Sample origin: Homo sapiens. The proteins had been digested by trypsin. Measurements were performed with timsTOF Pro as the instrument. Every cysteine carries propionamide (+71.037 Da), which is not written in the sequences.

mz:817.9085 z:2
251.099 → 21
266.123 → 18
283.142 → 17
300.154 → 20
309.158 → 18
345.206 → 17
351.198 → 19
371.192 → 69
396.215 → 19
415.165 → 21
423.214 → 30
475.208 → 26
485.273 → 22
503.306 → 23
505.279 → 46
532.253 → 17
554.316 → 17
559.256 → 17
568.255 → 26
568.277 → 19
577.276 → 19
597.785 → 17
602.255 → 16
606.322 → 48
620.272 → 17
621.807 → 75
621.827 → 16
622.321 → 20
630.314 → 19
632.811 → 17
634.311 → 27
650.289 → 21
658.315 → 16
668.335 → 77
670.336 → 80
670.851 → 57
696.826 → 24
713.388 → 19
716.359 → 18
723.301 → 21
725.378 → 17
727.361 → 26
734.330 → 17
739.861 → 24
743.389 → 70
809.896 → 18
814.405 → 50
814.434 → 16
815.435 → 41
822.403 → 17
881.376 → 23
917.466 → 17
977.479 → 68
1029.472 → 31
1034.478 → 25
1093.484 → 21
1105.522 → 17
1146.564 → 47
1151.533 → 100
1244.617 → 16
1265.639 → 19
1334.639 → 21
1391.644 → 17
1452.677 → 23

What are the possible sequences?
- LADALCYAHTFNPK	secure

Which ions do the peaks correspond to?
300.154 -> b3, 371.192 -> b4, 505.279 -> y4, 606.322 -> y5, 632.811 -> y10(2+), 658.315 -> b6, 668.335 -> y11(2+), 725.378 -> y6-H2O, 743.389 -> y6, 814.434 -> y7, 977.479 -> y8, 1029.472 -> b9, 1151.533 -> y9, 1391.644 -> b12

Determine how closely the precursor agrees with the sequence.
Theoretical m/z = 817.9034, thus error = +6.2 ppm.

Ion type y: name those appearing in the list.
y4, y5, y6, y7, y8, y9, y10 and y11.

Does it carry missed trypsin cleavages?
No missed cleavages.